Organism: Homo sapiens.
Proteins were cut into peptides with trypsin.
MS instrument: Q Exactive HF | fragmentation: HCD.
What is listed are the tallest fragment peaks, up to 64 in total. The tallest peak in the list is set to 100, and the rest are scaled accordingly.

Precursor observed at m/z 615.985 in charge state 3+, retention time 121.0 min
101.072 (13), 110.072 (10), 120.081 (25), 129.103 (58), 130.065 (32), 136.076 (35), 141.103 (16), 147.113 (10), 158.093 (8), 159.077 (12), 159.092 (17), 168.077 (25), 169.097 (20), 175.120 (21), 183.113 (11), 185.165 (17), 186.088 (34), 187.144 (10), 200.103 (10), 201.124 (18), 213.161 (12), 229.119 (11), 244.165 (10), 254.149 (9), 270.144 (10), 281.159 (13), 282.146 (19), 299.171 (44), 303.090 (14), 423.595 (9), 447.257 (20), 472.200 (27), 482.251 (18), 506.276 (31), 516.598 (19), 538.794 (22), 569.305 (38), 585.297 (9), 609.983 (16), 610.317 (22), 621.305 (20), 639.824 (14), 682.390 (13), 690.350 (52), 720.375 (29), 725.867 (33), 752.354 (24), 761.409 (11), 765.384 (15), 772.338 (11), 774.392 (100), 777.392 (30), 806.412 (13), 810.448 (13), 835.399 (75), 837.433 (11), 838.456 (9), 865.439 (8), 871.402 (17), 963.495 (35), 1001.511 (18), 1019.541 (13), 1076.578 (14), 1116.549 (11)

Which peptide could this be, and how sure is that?
1) QGLPATSDIKDVDSLMR | 0.99

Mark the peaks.
- 774.392: y14^2+
- 835.399: y7
- 690.350: y12^2+
- 299.171: b3
- 963.495: y8
- 186.088: b2
- 725.867: y13^2+
- 506.276: y4
- 720.375: y6
- 168.077: b2-18
- 752.354: b8-18
- 538.794: y9^2+
- 610.317: precursor-18^3+ 13C
- 175.120: y1
- 169.097: internal PA
- 621.305: y5
- 282.146: b3-17
- 516.598: y14^3+
- 482.251: y8^2+
- 201.124: internal SL
- 141.103: internal PA-28
- 609.983: precursor-18^3+
- 765.384: y14-18^2+
- 1076.578: y9
- 639.824: y11^2+
- 281.159: b3-18
- 101.072: a1
- 183.113: internal SL-18
- 229.119: internal DI
- 270.144: internal PAT
- 865.439: b9-18
- 158.093: a2